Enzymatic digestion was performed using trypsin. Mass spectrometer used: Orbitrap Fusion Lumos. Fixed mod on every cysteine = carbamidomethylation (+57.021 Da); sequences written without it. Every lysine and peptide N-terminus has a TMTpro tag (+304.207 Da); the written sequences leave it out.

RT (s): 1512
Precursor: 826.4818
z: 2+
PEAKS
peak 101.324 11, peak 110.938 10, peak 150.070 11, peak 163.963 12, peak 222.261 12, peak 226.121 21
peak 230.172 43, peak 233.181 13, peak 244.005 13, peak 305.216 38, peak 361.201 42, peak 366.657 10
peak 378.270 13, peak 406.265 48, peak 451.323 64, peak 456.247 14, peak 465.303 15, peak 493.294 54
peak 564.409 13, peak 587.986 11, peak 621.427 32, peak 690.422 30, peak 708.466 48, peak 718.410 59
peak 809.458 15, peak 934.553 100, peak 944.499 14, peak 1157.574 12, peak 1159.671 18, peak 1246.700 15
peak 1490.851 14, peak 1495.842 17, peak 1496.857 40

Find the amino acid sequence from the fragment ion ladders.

The precursor has m/z 826.4818 and charge 2+, which gives a neutral mass of 1650.949 Da.

y ions, from the C-terminus, starting at water plus a proton (19.018):
y1 451.323: +432.305 = K(+304.21)
y2 564.409: +113.086 = L/I
y3 621.427: +57.018 = G
y4 708.466: +87.039 = S
y6 934.553: +226.087 = possibly E + P (order not shown)
y8 1159.671: +225.118 = possibly P + Q (order not shown)
y9 1246.700: +87.029 = S
The whole peptide (MH+) lies 405.26 above the last y ion, matching T with the terminal +304.21

Starting from a proton (1.007), the b series reads from the N-terminus:
b1 406.265: +405.258 = T with the terminal +304.21
b2 493.294: +87.029 = S
b4 718.410: +225.116 = possibly P + Q (order not shown)
b6 944.499: +226.089 = possibly E + P (order not shown)

Together the steps give TS[225.116 Da][226.089 Da]SGLK, with each open stretch written as its mass. Any L could be I.

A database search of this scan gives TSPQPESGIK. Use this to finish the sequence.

- PQ: calculated 225.111, observed 225.116
- PE: calculated 226.095, observed 226.089
Whole peptide: calculated 1650.944 Da, measured 1650.949.

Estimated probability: 0.99
Peak labels: 934.55 = y6+, 451.32 = y1+, 718.41 = b4+, 493.29 = b2+, 406.27 = b1+, 708.47 = y4+, 305.22 = whole tag, 621.43 = y3+, 226.12 = internal PQ, 1159.67 = y8+, 1246.70 = y9+, 465.30 = a2+, 944.50 = b6+, 564.41 = y2+, 378.27 = a1+